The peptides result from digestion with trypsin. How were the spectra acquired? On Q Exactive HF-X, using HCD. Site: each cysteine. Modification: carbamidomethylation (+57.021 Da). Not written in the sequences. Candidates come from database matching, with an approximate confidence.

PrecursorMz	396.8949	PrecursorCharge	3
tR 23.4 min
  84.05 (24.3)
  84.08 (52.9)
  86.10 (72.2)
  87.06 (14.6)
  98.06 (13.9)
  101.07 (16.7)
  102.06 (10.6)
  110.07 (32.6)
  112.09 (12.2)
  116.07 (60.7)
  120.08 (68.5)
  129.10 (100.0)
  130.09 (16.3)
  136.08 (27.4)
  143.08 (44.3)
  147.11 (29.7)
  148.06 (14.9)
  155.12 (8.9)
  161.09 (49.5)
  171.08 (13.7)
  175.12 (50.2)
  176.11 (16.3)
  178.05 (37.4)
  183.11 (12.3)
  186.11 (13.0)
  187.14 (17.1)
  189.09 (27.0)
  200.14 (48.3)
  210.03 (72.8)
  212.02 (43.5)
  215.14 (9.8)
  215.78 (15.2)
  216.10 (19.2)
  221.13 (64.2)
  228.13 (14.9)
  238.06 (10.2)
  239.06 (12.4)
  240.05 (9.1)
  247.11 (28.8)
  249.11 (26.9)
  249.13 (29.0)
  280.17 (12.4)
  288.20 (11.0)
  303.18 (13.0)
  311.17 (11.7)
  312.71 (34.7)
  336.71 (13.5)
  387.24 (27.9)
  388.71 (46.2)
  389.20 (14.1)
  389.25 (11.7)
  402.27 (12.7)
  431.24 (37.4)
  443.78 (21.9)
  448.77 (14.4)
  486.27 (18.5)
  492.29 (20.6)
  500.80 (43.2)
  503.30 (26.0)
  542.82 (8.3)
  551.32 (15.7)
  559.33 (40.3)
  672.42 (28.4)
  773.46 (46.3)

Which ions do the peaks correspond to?
* 84.05 = Q-NH3 immonium
* 84.08 = K-NH3 immonium
* 86.10 = L/I immonium
* 87.06 = N immonium
* 101.07 = Q immonium
* 112.09 = R-NH3 immonium
* 161.09 = a2+
* 171.08 = b2-H2O+
* 175.12 = y1+
* 189.09 = b2+
* 280.17 = y4++
* 303.18 = y2+
* 336.71 = y5++
* 387.24 = y6++
* 431.24 = y3+
* 443.78 = y7++
* 492.29 = y8-NH3++
* 500.80 = y8++
* 542.82 = y9-NH3++
* 551.32 = y9++
* 559.33 = y4+
* 672.42 = y5+
* 773.46 = y6+

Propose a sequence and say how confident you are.
STNLTLKQQR
Match confidence: 99%

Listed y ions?
y1, y2, y3, y4, y5, y6, y7, y8 and y9.

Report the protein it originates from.
Small ribosomal subunit protein bS18c (rps18, D1J7B6), residues 75 to 84.

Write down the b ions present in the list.
b2.

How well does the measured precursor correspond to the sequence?
Calculation gives m/z 396.8947, hence an error of +0.5 ppm.